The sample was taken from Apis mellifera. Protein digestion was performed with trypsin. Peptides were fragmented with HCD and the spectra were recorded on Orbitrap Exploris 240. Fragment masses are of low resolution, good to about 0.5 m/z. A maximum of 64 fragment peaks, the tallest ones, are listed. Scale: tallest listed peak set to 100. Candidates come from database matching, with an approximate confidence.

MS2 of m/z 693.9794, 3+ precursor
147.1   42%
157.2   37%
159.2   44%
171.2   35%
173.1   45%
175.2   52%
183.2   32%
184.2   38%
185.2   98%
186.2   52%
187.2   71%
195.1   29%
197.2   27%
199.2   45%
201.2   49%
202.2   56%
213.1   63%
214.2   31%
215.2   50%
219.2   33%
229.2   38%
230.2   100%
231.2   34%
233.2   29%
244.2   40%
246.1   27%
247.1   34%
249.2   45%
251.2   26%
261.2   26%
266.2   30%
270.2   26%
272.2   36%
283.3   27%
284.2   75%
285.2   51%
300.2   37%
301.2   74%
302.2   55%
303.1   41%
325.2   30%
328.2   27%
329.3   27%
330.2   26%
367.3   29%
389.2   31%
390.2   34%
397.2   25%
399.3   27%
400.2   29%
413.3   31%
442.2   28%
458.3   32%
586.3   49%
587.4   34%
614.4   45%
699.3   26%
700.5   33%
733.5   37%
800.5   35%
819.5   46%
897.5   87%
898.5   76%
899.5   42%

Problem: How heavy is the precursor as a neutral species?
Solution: 2078.916 Da, obtained as 3 × (m/z − 1.00728).

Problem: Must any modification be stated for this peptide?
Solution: No, nothing to report.

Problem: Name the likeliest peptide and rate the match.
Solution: NDAESWDYTTPTLGSSAHK
Assignment confidence: almost certain

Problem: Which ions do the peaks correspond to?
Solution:
147.1: y1
159.2: imm. W
202.2: a2
230.2: b2
266.2: y2-H2O
284.2: y2
301.2: b3
367.3: y11+++
442.2: y4
586.3: y6
699.3: y7
800.5: y8
897.5: y9

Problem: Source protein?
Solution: Heterogeneous nuclear ribonucleoprotein L isoform X1 (LOC410674, A0A7M7H0L0), residues 129 to 147.